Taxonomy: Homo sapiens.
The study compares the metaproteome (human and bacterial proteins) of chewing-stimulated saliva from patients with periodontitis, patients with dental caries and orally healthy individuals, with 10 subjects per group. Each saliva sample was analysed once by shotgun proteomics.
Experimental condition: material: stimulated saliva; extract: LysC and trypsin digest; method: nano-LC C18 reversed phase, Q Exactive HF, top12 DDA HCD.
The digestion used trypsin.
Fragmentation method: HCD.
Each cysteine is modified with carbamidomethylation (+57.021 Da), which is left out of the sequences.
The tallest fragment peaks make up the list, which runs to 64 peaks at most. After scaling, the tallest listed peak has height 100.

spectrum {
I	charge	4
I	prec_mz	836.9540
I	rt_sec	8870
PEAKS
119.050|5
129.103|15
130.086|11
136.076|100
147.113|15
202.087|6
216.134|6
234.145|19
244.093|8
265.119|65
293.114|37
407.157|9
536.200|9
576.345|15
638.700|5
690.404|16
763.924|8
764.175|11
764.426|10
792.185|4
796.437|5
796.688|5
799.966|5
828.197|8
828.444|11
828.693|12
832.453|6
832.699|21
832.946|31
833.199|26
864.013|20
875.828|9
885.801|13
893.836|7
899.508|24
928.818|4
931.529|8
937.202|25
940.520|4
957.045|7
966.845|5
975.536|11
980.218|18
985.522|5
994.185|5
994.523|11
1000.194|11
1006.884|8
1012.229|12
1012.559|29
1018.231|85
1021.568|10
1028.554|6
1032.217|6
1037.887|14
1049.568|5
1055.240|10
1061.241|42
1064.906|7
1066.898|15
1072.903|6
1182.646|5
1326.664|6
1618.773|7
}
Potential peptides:
1. YENELALRQSVEADINGLRRVLDELTLSK (near certain, 99%)
Modifications: none | Chemical formula: C144H242N42O49 | Backbone bonds with an ion: 14 of 28 | Protein: Keratin, type I cytoskeletal 13 (KRT13, P13646) | Protein's organism: Homo sapiens | Stretches of unproven order: L7-V11, A13-D14, I15-D23, L25-T26
Ion assignments: 136.076 = immonium Y, 1018.231 = y27^3, 265.119 = a2, 1061.241 = y28^3, 293.114 = b2, 832.946 = precursor-NH3^4 isotope, 1012.559 = y18-H2O^2, 833.199 = precursor-NH3^4 2nd isotope, 937.202 = y25^3, 899.508 = y24^3, 832.699 = precursor-NH3^4, 864.013 = y15^2, 234.145 = y2, 980.218 = y26^3, 690.404 = y6, 576.345 = y15^3, 147.113 = y1, 1066.898 = b28^3, 129.103 = y1-H2O, 1037.887 = b27^3, 885.801 = b23^3, 130.086 = y1-NH3, 764.175 = y27^4 isotope, 1000.194 = b26^3, 764.426 = y27^4 2nd isotope, 1021.568 = y18^2, 875.828 = y23^3, 536.200 = b4, 407.157 = b3, 244.093 = int(EN), 763.924 = y27^4, 1618.773 = b14, 957.045 = y17^2, 832.453 = precursor-H2O^4, 216.134 = y2-H2O, 928.818 = b24^3